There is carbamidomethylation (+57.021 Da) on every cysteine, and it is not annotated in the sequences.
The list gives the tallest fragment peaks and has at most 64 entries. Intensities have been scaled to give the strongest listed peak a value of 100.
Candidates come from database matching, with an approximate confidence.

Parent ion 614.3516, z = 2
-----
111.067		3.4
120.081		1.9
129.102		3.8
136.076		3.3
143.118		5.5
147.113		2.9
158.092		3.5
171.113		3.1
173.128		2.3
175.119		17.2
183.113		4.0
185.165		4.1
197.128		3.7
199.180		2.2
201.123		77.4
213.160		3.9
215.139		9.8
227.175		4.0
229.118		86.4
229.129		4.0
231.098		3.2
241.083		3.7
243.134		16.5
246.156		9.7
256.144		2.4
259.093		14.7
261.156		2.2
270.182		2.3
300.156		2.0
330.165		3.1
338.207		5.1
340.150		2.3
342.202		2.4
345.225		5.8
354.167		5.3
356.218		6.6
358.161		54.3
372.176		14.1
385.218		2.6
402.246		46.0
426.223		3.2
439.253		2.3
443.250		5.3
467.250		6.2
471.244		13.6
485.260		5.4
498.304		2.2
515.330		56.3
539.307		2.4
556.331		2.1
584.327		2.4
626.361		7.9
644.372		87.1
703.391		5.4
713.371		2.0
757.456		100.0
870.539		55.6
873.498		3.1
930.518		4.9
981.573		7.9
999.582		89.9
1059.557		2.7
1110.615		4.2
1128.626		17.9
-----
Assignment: VEELLELGVAR
Match confidence: 99%
Modified residues: none
Molecular formula: C54H94N14O18
Share of listed intensity explained: 93%
Bonds covered: 10 of 10
Taxon: Dehalobacter restrictus
Assignments: 143.118 (int. LG-CO), 158.092 (y1-NH3), 171.113 (int. LG), 175.119 (y1), 199.180 (int. LL-CO), 201.123 (a2), 215.139 (int. EL-CO), 227.175 (int. LL), 229.118 (b2), 229.129 (y2-NH3), 231.098 (int. EE-CO), 241.083 (int. EE-H2O), 243.134 (int. EL), 246.156 (y2), 259.093 (int. EE), 270.182 (int. LGV), 300.156 (int. ELG), 330.165 (a3), 338.207 (int. ELL-H2O), 340.150 (b3-H2O), 345.225 (y3), 354.167 (int. EEL-H2O), 356.218 (int. ELL), 358.161 (b3), 372.176 (int. EEL), 385.218 (y4-NH3), 402.246 (y4), 443.250 (a4), 471.244 (b4), 485.260 (int. EELL), 498.304 (y5-NH3), 515.330 (y5), 556.331 (a5), 584.327 (b5), 626.361 (y6-H2O), 644.372 (y6), 713.371 (b6), 757.456 (y7), 870.539 (y8), 981.573 (y9-H2O), 999.582 (y9), 1110.615 (y10-H2O), 1128.626 (y10)

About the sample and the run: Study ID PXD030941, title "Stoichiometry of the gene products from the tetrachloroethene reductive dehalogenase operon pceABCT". Taxonomy: Dehalobacter restrictus. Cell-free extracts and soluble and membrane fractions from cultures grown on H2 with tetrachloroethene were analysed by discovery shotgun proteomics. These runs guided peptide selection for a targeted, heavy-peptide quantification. The proteins underwent trypsin digestion. Setup: Orbitrap Exploris 480, HCD.